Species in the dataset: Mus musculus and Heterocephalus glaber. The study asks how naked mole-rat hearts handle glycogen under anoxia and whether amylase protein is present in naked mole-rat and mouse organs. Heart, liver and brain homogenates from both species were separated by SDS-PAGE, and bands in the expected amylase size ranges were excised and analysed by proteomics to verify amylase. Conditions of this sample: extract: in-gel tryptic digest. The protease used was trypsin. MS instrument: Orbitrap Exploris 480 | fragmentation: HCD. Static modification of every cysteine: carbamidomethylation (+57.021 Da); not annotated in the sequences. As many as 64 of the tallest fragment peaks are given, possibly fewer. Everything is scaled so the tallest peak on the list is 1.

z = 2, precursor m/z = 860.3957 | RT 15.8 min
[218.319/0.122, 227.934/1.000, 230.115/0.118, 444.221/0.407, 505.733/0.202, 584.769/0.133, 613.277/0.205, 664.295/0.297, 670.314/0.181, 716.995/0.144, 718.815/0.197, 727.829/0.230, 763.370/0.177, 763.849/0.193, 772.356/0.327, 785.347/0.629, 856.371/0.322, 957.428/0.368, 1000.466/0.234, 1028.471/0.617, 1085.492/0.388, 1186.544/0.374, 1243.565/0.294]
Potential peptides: {"SREAPEDATAGTGTQAAS": "99%"}
Calculated monoisotopic mass: 1718.7707 Da | Intensity explained: 76% | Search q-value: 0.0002 | Protein: Dihydropyrimidinase isoform X1 (Dpys, A0AAX6TC16) | Position in protein: 503-520 | Taxon: Heterocephalus glaber | Order not shown by the fragments: S1-A4, P5-E6, T14-A16, A17-S18
Peak assignments:
[218.319/0.122 ?, 227.934/1.000 ?, 230.115/0.118 y3-H2O, 444.221/0.407 b4, 505.733/0.202 b10-H2O^2, 584.769/0.133 b12-H2O^2, 613.277/0.205 b13-H2O^2, 664.295/0.297 b14-NH3^2, 670.314/0.181 b6, 716.995/0.144 ?, 718.815/0.197 ?, 727.829/0.230 b15-H2O^2, 763.370/0.177 y9, 763.849/0.193 b16-NH3^2, 772.356/0.327 b16^2, 785.347/0.629 b7, 856.371/0.322 b8, 957.428/0.368 b9, 1000.466/0.234 ?, 1028.471/0.617 b10, 1085.492/0.388 b11, 1186.544/0.374 b12, 1243.565/0.294 b13]